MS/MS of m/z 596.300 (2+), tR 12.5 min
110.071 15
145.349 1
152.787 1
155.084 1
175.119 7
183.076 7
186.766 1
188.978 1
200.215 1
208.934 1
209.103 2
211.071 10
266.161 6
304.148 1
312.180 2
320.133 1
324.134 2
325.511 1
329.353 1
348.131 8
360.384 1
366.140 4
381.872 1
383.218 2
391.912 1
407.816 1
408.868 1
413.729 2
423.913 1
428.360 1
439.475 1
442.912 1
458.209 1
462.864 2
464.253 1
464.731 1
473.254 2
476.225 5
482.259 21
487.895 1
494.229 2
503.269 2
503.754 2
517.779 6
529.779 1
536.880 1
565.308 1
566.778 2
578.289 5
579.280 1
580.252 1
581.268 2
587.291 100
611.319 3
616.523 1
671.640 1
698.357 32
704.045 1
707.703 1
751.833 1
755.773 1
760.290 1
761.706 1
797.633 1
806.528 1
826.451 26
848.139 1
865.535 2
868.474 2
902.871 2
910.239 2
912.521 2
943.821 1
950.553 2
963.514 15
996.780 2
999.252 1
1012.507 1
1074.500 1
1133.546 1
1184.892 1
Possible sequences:
  [+42.0106]-DAHKSEVAHR, 99%
Modifications: acetylation on the N-terminus
Molecular formula: C49H78N18O17
Monoisotopic mass: 1190.5792 Da
Explained intensity: 75%
Bonds covered: 8 of 9
Organism: Homo sapiens
Precursor neutral mass: 1190.585 Da
Stretches of unproven order: E6-V7
What each peak is: 110.071 = H immonium, 175.119 = y_1, 209.103 = internal AH, 211.071 = b_2-H2O, 266.161 = internal HK, 312.180 = y_2, 348.131 = b_3-H2O, 366.140 = b_3, 383.218 = y_3, 413.729 = y_7++, 473.254 = y_8-H2O++, 476.225 = b_4-H2O, 482.259 = y_8++, 494.229 = b_4, 517.779 = y_9++, 581.268 = b_5, 587.291 = p-H2O++, 611.319 = y_5, 698.357 = y_6, 826.451 = y_7, 963.514 = y_8

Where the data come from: The sample analysed here came from Homo sapiens. Digested with trypsin. Fragmentation type: HCD.